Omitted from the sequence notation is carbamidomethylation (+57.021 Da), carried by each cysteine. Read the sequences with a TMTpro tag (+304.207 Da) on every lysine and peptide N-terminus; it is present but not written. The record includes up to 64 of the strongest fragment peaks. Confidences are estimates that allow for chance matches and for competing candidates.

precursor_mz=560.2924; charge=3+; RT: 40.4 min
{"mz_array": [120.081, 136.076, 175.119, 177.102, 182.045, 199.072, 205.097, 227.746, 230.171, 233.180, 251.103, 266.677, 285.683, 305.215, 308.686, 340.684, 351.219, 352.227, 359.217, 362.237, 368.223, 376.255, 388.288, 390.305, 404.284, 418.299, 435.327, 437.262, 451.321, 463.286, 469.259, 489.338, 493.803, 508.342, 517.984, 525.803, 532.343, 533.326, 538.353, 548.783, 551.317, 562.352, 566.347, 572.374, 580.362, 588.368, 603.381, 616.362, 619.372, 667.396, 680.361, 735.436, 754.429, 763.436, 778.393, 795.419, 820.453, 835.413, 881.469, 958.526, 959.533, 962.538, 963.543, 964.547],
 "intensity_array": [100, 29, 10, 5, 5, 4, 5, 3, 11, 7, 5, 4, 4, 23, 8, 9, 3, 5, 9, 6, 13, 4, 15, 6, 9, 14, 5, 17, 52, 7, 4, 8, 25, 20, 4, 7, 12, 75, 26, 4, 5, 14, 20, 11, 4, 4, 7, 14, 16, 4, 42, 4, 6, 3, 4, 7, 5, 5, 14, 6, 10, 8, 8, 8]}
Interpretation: LDM[Oxidation]FGNDDK 0.99
PTMs: oxidation on M3
Formula: C60[13C]14H117N13[15N]4O24S
Precursor mass error: +1.5 ppm
Protein match: Lipopolysaccharide-responsive and beige-like anchor protein (LRBA, P50851)
Location: 1145-1153
Taxon: Homo sapiens
Order not fixed by the main ion series: F4-G5, N6-D7
Assignments: 451.321 y1, 566.347 y2, 795.419 y4, 418.299 b1, 533.326 b2, 680.361 b3, 778.393 y4-NH3, 835.413 y5-NH3, 616.362 b3-CH4SO, 763.436 b4-CH4SO, 820.453 b5-CH4SO, 390.305 a1, 177.102 internal-FG-CO, 205.097 internal-FG, 120.081 imm F, 305.215 tag ion

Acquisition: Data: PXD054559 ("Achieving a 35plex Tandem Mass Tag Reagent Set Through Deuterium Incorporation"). Species sampled: Homo sapiens. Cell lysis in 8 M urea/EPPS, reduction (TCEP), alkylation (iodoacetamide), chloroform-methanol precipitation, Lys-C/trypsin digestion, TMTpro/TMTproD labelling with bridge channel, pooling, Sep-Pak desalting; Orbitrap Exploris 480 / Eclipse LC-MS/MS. Proteolytic enzyme: trypsin. Ions fragmented via HCD.